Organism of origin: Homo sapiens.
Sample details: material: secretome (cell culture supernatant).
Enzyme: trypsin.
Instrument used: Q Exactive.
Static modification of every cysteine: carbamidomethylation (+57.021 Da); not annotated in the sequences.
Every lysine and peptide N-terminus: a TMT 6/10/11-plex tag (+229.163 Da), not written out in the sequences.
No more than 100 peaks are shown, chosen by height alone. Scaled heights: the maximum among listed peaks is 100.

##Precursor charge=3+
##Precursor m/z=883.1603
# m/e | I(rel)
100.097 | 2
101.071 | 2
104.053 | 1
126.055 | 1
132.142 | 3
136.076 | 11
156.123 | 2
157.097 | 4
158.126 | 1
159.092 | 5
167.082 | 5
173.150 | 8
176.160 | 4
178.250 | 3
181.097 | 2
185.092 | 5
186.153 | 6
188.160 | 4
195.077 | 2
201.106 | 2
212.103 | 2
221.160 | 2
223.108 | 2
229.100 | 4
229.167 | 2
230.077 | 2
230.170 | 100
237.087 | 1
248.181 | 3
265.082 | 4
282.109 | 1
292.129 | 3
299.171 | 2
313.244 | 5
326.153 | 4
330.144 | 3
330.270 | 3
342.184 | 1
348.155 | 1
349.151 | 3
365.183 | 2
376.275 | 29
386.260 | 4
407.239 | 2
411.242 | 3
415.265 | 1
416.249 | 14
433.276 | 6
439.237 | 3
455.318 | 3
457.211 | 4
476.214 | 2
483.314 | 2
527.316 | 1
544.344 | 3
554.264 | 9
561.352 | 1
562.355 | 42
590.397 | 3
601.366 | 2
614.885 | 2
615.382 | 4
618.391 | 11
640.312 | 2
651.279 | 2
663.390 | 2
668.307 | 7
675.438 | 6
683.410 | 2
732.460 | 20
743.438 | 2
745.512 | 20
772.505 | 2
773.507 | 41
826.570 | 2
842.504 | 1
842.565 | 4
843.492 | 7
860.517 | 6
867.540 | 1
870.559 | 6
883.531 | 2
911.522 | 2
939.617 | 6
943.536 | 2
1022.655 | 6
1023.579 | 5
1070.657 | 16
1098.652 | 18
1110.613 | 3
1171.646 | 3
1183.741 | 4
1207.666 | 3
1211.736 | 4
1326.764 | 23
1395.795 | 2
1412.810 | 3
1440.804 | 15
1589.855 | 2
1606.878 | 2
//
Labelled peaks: y1 376.275, y2 562.355, y3 675.438, y4 732.460, y5 860.517, y6 1023.579, y7 1110.613, y8 1207.666, b1 416.249, b2 773.507, b3 870.559, b5 1098.652, b6 1211.736, b7 1326.764, b8 1440.804, y2-H2O 544.344, y5-NH3 843.492, b10-H2O 1606.878, a2 745.512, a3 842.565, a5 1070.657, a6 1183.741, a8 1412.810, internal-PS-CO 157.097, internal-PS-H2O 167.082, internal-PS 185.092, internal-PM-CO 201.106, internal-NP 212.103, internal-PM 229.100, internal-DN 230.077, internal-YQ 292.129, internal-QGI 299.171, internal-PPM 326.153, internal-PSY-H2O 330.144, internal-PMI 342.184, internal-PSY 348.155, internal-YQG 349.151, internal-PPMI 439.237, internal-KP 455.318, internal-PMID 457.211, internal-PSYQ 476.214, internal-PPMID 554.264, internal-PPMIDN 668.307, internal-KPPM 683.410, immonium Q 101.071, immonium M 104.053, immonium Y 136.076, immonium W 159.092, cleaved tag 230.170
Putative IDs:
  WKPPMIDNPSYQGIWK [0.99]
Modifications: only the fixed ones
Chemical formula: C117[13C]12H194N25[15N]3O29S
Theoretical neutral mass: 2646.4601 Da
Precursor mass error: -0.4 ppm
Matched intensity: 77%
Bonds covered: 14 of 15
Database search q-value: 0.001
From protein: Calnexin (CANX, P27824)
Location: 383-398
Measured neutral mass: 2646.459 Da
Stretches of unproven order: P4-M5